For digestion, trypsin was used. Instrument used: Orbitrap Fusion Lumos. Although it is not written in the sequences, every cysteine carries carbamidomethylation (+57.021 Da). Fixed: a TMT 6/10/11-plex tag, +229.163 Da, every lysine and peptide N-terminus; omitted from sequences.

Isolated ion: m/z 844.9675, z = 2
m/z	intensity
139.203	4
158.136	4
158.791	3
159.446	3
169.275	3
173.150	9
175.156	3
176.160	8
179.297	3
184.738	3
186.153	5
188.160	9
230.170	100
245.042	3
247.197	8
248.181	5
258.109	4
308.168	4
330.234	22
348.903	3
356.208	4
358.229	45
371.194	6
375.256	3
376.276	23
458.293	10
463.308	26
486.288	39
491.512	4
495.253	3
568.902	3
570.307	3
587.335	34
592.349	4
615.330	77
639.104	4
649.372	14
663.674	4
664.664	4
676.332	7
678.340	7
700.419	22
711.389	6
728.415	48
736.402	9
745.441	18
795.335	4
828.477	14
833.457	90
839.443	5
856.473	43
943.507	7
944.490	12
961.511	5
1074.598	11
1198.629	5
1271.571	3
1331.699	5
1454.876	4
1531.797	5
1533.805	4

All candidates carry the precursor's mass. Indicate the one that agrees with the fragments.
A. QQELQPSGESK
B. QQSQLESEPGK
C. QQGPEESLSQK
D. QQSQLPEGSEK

(A)

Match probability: 99%
Peak identities:
- whole tag, 230.17
- y(6), 833.46
- b(3), 615.33
- b(4), 728.42
- b(1), 358.23
- b(5), 856.47
- b(2), 486.29
- a(3), 587.34
- y(2), 463.31
- y(1), 376.28
- a(4), 700.42
- a(1), 330.23
- y(4), 649.37
- a(5), 828.48
- y(7)-NH3, 944.49
- y(8), 1074.60
- a(2), 458.29
- y(5), 736.40
- y(7)-H2O, 943.51
- b(4)-NH3, 711.39
- QEL internal, 371.19
- b(5)-NH3, 839.44
- y(7), 961.51
- y(10), 1331.70
- y(3), 592.35
- QE internal, 258.11